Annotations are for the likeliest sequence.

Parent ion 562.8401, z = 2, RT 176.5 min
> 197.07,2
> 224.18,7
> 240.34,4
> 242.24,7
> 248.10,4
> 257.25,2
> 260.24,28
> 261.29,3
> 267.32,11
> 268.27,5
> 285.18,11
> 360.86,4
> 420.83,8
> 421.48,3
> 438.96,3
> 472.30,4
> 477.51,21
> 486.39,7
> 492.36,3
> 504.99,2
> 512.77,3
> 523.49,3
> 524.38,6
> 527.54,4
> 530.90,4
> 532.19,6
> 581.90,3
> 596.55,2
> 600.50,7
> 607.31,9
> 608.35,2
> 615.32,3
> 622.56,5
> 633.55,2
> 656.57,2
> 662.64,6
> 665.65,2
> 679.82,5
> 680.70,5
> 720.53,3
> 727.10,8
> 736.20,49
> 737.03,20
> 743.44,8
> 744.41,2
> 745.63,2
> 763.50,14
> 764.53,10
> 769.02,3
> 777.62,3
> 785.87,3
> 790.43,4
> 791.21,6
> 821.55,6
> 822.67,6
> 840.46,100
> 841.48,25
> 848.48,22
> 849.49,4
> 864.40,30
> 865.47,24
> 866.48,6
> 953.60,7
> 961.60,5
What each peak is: y2 = 260.24, y4 = 486.39, y7 = 743.44, y8 = 840.46, y8^2+ = 420.83, y9 = 953.60, y9^2+ = 477.51, b2 = 285.18, y2-H2O = 242.24, b2-H2O = 267.32, b8-NH3 = 848.48, b9-NH3 = 961.60, a2 = 257.25, y7 iso1 = 744.41, y8 iso1 = 841.48, b8-NH3 iso1 = 849.49
Possible sequences:
1) (+43.01)-KIPSGLPELK (0.90)
Molecular formula: C51H89N13O15
Error: +4.9 ppm
Bond coverage: 5 of 9
Source protein: Asporin (ASPN, Q9BXN1)
Residues: 303-312
Precursor neutral mass: 1123.666 Da

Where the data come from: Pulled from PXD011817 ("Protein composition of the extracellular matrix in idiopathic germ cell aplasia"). Sample source (organism): Homo sapiens. Sample conditions: material: testis decellularized extracellular matrix; clinical group: idiopathic non-obstructive azoospermia; extract: urea/thiourea/CHAPS/Zwittergent solubilized ECM proteins, tryptic FASP digest. The proteins had been digested by trypsin. The instrument was LTQ Orbitrap. Fragment m/z values are accurate only to about 0.5.